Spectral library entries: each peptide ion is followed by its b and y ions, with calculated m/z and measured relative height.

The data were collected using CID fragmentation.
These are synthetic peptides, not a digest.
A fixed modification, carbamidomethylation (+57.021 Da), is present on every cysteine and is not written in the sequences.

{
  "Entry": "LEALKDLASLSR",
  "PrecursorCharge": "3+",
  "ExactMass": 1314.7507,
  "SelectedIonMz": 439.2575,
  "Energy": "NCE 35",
  "Mz": [175.119,188.121,231.637,243.134,262.151,267.156,278.179,314.171,323.698,335.692,375.235,381.211,392.234,427.255,427.753,445.259,462.267,471.269,501.801,527.811,533.304,537.319,555.350,571.327,601.841,646.388,670.377,761.415,783.461,854.498,889.510,941.530],
  "height": [1,1,3,16,6,1,1,3,1,1,4,1,2,10,10,1,19,1,7,1,3,100,1,1,14,1,1,1,2,2,1,1],
  "assignment": ["y1","y3++","y4++","b2","y2","y5++","b5++","b3","y6++","b6++","y3","y7++","b7++","b4","b8++","y8++","y4","b9++","y9++","b10++","y5","y10++","b5","b11++","y11++","y6","b6","y7","b7","b8","y8","b9"]
}

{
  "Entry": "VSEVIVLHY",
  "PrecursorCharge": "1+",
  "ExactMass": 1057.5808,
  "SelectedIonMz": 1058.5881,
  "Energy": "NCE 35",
  "Mz": [316.150,319.140,415.219,432.224,528.303,531.293,627.371,644.377,740.455,743.445,872.488,877.514,959.520],
  "height": [4,12,5,18,25,19,30,8,23,7,3,100,2],
  "assignment": ["b3","y2","b4","y3","b5","y4","b6","y5","b7","y6","y7","b8","y8"]
}

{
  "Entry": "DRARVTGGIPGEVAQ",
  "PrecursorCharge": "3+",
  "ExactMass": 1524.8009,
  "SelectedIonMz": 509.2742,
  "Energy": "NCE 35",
  "Mz": [147.076,172.090,218.114,250.140,272.135,299.675,317.182,343.172,350.198,407.220,446.225,503.246,512.288,540.799,598.342,600.299,605.320,654.855,690.373,699.390,713.383,756.411,770.404,813.433,827.426,926.517,928.473,1027.542],
  "height": [6,1,14,1,1,1,4,1,1,1,1,1,1,1,1,15,22,79,100,1,1,1,1,1,1,1,1,1],
  "assignment": ["y1","b3++","y2","b4++","b2","b5++","y3","b3","b6++","b8++","y4","y5","b10++","b11++","b5","y6","b12++","b13++","b14++","b6","y7","b7","y8","b8","y9","b9","y10","y11"]
}

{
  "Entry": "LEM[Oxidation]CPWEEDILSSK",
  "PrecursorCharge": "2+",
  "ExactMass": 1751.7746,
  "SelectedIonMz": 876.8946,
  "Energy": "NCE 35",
  "Mz": [321.177,390.169,434.261,547.345,550.200,553.772,602.298,647.253,662.372,682.314,755.831,791.415,820.353,833.332,920.457,962.375,1091.417,1106.536,1203.589,1206.444,1319.528,1363.620,1432.612,1510.655,1519.644,1606.676],
  "height": [11,6,13,7,10,1,3,3,11,4,68,19,4,8,16,8,5,7,100,6,11,31,14,3,4,1],
  "assignment": ["y3","b3","y4","y5","b4","y9++","y10++","b5","y6","y11++","y12++","y7","y13++","b6","y8","b7","b8","y9","y10","b9","b10","y11","b11","y12","b12","b13"]
}